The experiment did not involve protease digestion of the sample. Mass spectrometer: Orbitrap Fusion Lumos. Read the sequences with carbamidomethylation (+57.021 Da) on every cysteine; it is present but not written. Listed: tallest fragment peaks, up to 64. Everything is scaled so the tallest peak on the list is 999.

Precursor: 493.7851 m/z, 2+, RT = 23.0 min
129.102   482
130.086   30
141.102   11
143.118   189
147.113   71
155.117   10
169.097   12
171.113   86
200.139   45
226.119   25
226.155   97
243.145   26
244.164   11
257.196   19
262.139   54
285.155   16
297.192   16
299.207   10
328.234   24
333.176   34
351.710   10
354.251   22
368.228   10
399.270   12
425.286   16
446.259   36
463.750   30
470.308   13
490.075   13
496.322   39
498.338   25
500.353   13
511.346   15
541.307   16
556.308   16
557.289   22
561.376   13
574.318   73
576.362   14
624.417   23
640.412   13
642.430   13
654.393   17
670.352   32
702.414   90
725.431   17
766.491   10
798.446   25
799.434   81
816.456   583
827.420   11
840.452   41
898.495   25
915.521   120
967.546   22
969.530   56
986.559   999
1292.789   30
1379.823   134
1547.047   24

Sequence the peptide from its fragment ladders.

A precursor at m/z 493.7851 with charge 2+ means a neutral mass of 985.556 Da.

y fragments, read from the C-terminus, starting with one water and one proton (19.018):
y1 147.113: +128.095 = K
y2 262.139: +115.026 = D
y3 333.176: +71.037 = A
y4 446.259: +113.083 = L/I
y5 574.318: +128.059 = Q
y6 702.414: +128.096 = K
y7 816.456: +114.042 = N
y8 915.521: +99.065 = V
Difference between MH+ and the last y ion: 71.04 = A

b series | from N-terminus | start H+ (1.007):
b2 171.113: +170.106 = a gap (could be A + V, or G + L/I, in either order)
b3 285.155: +114.042 = N
b5 541.307: +256.152 = a gap (could be K + Q, in either order)
b6 654.393: +113.086 = L/I
b7 725.431: +71.038 = A
b8 840.452: +115.021 = D
Gap between the last b ion and the whole peptide (MH+, less water): 128.10 = K

The matched peptide reads AVNKQLADK and has a calculated mass of 985.556 Da. The steps do not tell L from I, so the letters chosen there are not shown by the ladders.

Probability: 0.99
Peak labels: 986.559 [precursor]; 816.456 [y7]; 129.102 [y1-H2O]; 143.118 [a2]; 915.521 [y8]; 702.414 [y6]; 171.113 [b2]; 799.434 [y7-NH3]; 574.318 [y5]; 147.113 [y1]; 262.139 [y2]; 840.452 [b8]; 446.259 [y4]; 333.176 [y3]; 130.086 [y1-NH3]; 243.145 [int. NK]; 898.495 [y8-NH3]; 798.446 [y7-H2O]; 557.289 [y5-NH3]; 725.431 [b7]; 654.393 [b6]; 541.307 [b5]; 556.308 [y5-H2O]; 285.155 [b3]; 351.710 [y6^2]